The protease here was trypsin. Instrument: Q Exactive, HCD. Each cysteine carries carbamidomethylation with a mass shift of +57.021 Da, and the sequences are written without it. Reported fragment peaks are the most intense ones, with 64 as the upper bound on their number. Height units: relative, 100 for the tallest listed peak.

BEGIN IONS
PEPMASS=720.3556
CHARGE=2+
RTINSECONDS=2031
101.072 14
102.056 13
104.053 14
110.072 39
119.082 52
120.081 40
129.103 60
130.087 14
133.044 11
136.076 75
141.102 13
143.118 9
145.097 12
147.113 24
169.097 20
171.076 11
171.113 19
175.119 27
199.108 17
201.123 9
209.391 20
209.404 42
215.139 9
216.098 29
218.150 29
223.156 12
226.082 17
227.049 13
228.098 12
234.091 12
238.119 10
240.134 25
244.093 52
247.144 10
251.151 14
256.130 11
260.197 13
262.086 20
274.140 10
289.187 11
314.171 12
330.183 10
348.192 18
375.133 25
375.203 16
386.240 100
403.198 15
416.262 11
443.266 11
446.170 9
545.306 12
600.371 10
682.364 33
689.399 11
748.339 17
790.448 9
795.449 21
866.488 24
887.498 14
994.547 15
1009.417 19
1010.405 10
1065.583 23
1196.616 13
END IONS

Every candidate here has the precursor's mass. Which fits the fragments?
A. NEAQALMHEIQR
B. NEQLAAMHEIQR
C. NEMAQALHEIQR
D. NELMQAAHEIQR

C, that is, NEMAQALHEIQR.

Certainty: 99%
Peak labels: 101.072 imm Q | 102.056 imm E | 104.053 imm M | 110.072 imm H | 175.119 y1 | 216.098 a2 | 226.082 b2-H2O | 244.093 b2 | 375.133 b3 | 416.262 y3 | 446.170 b4 | 545.306 y4 | 682.364 y5 | 795.449 y6 | 866.488 y7 | 994.547 y8 | 1065.583 y9 | 1196.616 y10